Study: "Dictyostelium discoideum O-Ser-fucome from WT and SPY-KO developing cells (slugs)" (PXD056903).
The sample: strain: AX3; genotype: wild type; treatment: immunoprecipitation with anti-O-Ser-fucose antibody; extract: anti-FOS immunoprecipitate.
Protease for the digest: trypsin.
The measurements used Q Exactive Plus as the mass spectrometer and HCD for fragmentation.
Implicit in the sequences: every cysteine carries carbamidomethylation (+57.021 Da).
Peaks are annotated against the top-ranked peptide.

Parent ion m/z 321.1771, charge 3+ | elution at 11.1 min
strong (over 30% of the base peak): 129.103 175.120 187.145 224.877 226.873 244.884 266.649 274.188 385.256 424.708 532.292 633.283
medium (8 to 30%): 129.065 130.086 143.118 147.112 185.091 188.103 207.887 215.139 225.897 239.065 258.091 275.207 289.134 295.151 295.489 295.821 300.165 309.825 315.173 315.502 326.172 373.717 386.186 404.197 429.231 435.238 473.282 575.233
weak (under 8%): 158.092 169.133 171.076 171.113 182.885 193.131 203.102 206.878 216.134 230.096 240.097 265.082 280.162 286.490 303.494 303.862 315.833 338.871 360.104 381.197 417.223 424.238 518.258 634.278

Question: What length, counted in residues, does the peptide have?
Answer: It contains 8 residues.

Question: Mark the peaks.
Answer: 147.112 = y1 +K, 275.207 = y2 +K, 435.238 = y3 +C, 532.292 = y4 +P, 266.649 = y4++, 373.717 = y6++ +TI, 424.238 = y7++ +T, 129.103 = y1-H2O, 130.086 = y1-NH3, 188.103 = a2, 315.173 = precursor-H2O+++, 315.502 = precursor-NH3+++, 386.186 = internal PCK

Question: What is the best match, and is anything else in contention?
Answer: NTTIPCKK - firm, 99%

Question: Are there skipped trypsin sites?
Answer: 1 in total, after K7.

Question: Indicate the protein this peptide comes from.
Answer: Heat shock cognate 70 kDa protein 1 (hspB, P36415), residues 415 to 422; number of other genes with the same peptide: 1.

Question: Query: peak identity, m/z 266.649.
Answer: The identity of the m/z 266.649 peak is y4++: the last 4 residues (PCKK), charge 2+.